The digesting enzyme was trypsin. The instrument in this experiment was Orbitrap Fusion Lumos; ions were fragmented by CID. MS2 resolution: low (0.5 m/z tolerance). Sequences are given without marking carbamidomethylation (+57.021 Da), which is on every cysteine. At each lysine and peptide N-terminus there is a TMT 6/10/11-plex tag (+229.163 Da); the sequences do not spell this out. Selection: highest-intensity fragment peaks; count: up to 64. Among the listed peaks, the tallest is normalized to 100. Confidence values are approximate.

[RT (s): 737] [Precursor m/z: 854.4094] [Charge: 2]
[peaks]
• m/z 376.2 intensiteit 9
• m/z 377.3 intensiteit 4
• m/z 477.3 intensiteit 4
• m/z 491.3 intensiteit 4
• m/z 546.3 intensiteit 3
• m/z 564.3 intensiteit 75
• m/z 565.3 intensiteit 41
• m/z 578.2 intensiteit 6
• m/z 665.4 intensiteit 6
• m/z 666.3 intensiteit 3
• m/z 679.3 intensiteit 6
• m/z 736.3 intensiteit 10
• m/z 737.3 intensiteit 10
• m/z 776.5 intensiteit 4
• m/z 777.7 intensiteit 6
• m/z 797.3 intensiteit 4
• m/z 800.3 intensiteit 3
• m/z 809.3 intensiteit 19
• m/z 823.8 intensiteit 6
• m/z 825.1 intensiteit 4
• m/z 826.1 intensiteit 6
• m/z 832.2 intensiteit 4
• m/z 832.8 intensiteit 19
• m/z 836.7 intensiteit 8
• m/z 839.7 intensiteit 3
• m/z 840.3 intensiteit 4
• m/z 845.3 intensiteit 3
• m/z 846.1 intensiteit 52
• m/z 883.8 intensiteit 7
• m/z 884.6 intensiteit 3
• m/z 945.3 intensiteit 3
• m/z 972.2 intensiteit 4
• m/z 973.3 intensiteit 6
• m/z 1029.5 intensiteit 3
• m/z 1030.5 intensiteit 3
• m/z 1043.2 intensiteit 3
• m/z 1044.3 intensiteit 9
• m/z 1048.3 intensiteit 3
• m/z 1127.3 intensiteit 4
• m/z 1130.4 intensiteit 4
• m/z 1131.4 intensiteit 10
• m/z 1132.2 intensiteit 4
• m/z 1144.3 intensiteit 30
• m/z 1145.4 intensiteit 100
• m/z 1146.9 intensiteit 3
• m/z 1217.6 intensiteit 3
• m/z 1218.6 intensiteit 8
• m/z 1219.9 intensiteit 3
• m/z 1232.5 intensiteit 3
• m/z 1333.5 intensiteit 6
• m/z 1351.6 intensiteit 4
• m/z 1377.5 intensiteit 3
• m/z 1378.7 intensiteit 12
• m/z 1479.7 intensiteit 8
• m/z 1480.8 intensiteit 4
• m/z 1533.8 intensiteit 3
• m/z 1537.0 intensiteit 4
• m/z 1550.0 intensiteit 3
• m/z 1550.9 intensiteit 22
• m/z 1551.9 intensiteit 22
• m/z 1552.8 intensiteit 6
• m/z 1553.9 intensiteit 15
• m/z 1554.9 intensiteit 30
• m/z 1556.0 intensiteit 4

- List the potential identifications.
  #1 TCSSCFGDSTK: 99%

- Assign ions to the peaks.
    376.2 y1
  477.3 y2
  491.3 b2
  546.3 y3-H2O
  564.3 y3
  578.2 b3
  665.4 b4
  666.3 b4 isotope
  679.3 y4
  736.3 y5
  797.3 a5
  845.3 p-H2O^2
  1029.5 b7
  1130.4 y8
  1144.3 b8
  1217.6 y9
  1377.5 y10

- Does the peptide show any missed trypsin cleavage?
  Missed sites: 0.

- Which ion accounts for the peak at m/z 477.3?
  m/z: 477.3 | Ion: y2 | Description: the last 2 residues (TK), charge 1+

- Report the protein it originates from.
  Selenium-binding protein 2 (Selenbp2, Q63836), residues 79 to 89 (other genes whose proteins hold it: 1).

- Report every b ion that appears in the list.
  b2, b3, b4, b7 and b8.